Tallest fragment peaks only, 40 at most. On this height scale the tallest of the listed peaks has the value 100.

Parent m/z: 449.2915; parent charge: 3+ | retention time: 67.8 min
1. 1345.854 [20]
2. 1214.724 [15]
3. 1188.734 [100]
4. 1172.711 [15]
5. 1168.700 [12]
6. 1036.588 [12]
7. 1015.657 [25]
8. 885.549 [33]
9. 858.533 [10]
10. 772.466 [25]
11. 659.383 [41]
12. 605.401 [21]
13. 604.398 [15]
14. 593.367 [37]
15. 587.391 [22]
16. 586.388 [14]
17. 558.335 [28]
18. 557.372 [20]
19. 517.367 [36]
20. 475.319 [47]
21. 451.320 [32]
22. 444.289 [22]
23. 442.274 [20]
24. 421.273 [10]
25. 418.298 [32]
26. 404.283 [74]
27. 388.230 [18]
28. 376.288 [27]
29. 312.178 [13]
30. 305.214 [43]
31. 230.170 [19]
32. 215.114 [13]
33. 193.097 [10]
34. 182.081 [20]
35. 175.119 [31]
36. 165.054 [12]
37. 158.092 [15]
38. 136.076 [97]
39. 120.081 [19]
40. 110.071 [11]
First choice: (+304.21)-RLITGLGVGR
Reliability: 99%
PTMs: a TMTpro tag on the N-terminus | Molecular formula: C53[13C]7H109N17[15N]2O15 | Theoretical neutral mass: 1344.8526 Da | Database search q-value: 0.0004 | Source protein: Myb-binding protein 1A (Mybbp1a, Q7TPV4) | Observed mass: 1344.853 Da | Order not fixed by the main ion series: G5-L6, V8-G9
Ion assignments: intact tag (305.214), y7+ (659.383), y9+ (885.549), y1+ (175.119), y6+ (558.335), b7+ (1015.657), y8+ (772.466), b2-NH3+ (557.372), p+ (1345.854), y4+ (388.230), y1-NH3+ (158.092), y2-NH3+ (215.114)

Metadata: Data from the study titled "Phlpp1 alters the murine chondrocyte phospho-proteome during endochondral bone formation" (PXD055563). organism=Mus musculus. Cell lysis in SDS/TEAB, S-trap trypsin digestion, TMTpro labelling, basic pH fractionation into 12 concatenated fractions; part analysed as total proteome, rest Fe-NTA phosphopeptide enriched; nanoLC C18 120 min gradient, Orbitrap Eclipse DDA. Conditions of this sample: material: chondrocytes; extract: total protein (unenriched); fraction: 04. The digestion used trypsin.